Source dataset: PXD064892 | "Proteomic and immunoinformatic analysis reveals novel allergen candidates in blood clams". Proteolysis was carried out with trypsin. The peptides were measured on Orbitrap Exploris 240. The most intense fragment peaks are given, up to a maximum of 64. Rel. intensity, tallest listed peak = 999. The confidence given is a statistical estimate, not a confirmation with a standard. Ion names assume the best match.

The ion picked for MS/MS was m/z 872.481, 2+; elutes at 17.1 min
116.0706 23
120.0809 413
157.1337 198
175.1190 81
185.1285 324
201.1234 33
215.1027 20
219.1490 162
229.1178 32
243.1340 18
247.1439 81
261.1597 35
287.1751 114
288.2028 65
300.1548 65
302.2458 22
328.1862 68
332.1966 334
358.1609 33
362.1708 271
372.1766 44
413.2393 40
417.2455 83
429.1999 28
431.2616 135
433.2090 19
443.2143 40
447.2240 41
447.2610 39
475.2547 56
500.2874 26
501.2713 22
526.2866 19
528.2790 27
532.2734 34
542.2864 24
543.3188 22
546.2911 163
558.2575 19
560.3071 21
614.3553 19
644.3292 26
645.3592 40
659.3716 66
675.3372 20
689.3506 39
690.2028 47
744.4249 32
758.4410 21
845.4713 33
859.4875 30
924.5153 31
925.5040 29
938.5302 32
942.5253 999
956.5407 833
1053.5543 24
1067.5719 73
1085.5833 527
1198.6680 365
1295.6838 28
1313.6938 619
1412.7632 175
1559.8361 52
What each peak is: no assignments
Proposed sequence: no peptide assigned
Measured neutral mass: 1742.947 Da